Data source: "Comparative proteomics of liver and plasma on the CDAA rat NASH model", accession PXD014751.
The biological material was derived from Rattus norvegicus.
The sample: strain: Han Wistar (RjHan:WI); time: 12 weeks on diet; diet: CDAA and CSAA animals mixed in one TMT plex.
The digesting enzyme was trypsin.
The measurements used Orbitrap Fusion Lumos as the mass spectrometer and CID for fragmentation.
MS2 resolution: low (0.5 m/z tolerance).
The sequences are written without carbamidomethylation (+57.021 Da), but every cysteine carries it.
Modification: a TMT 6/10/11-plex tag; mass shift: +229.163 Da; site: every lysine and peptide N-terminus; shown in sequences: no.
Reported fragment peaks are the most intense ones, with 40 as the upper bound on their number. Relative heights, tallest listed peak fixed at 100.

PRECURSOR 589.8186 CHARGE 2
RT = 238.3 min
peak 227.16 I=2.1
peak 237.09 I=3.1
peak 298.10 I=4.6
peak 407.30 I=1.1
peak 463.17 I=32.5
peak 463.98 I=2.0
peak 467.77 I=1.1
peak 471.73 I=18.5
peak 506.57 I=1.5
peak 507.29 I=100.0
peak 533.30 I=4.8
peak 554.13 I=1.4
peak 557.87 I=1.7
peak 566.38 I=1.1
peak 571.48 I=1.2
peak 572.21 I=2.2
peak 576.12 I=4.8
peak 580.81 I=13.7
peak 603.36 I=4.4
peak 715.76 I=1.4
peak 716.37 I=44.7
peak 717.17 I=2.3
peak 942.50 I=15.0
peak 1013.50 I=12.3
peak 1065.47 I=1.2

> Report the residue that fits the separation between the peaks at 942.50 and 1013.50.
The interval measures 71.00 and matches alanine (A), residue mass 71.04.

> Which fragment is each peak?
237.09 = y2 | 463.17 = y4 | 576.12 = y5 | 603.36 = b3 | 716.37 = b4 | 942.50 = b6 | 1013.50 = b7 | 580.81 = precursor-H2O²⁺ | 463.98 = y4+i

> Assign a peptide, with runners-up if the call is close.
MLELPEAF
Certainty: 99%

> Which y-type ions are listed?
y2, y4 and y5.

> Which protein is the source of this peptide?
Aromatic-L-amino-acid decarboxylase (Ddc, P14173), residues 125 to 132 (shared; other genes: 1).